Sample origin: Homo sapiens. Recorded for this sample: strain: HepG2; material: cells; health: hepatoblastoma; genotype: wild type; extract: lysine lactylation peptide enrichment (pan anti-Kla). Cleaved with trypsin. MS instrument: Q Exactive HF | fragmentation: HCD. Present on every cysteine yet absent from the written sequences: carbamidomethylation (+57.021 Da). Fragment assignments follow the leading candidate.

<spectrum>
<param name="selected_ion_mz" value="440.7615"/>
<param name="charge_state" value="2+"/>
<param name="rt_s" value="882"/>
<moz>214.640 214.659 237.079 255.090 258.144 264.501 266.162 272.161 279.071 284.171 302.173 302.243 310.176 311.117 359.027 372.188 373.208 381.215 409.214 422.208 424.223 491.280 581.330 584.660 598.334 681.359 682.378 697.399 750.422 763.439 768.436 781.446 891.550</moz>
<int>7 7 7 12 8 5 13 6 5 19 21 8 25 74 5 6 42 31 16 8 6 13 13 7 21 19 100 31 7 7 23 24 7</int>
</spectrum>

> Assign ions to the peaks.
310.176 is y2+; 373.208 is int(TK[Lactyl]A); 381.215 is y3+; 581.330 is y4+; 682.378 is y5+; 763.439 is y6-H2O+; 781.446 is y6+

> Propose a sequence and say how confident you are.
VVTK[Lactyl]AYK - 90%

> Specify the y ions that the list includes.
y2, y3, y4, y5 and y6.

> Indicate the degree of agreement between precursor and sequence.
Taking 440.7606 as the calculated m/z, the error equals +2.1 ppm.